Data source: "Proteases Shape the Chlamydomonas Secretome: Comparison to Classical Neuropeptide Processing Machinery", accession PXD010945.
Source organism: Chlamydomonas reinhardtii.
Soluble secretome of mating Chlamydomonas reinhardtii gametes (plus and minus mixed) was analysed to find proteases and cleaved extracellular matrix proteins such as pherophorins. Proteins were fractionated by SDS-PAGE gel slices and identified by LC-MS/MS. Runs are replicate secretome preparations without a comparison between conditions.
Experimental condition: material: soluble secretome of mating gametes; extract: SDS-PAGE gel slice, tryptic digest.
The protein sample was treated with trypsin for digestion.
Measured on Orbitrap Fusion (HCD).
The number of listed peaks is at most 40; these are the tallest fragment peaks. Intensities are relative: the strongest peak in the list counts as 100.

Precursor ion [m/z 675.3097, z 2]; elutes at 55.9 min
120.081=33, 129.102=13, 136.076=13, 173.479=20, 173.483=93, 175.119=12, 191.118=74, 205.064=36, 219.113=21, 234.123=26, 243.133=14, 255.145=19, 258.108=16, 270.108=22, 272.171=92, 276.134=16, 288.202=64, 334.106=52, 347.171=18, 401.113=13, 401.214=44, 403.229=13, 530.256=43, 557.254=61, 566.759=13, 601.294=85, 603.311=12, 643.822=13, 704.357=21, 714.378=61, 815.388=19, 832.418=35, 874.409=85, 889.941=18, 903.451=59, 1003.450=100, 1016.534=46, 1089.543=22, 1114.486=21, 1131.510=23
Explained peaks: 175.119: y1 +R, 272.171: y2 +P, 401.214: y3 +E, 530.256: y4 +E, 601.294: y5 +A, 714.378: y6 +L, 874.409: y7 +C(+57.02), 1003.450: y8 +E, 1131.510: y9 +Q, 219.113: b2 +AF, 347.171: b3 +Q, 255.145: y2-NH3, 1114.486: y9-NH3, 557.254: y9-H2O++, 191.118: a2, 258.108: QE internal, 276.134: FQ internal, 120.081: imm(F)
Interpretation: AFQEC(+57.02)LAEEPR (99%)
Theoretical neutral mass: 1348.6082 Da | Mass error: -2.4 ppm | Explained intensity: 56% | Backbone bonds with an ion: 9 of 10 | Source protein: Tr-type G domain-containing protein (CHLRE_06g284750v5, A0A2K3DPW5) | Position in protein: 131-141 | Neutral mass: 1348.605 Da | Residues whose order the peaks leave open: A1-F2
Further peaks fit a co-eluting peptide: M(+15.99)GELAQTAEDIR, charge 2, m/z 675.32; its peaks: 205.064: b2, 288.202: y2, 334.106: b3, 403.229: y3, 603.311: y5, 704.357: y6, 832.418: y7, 903.451: y8, 1016.534: y9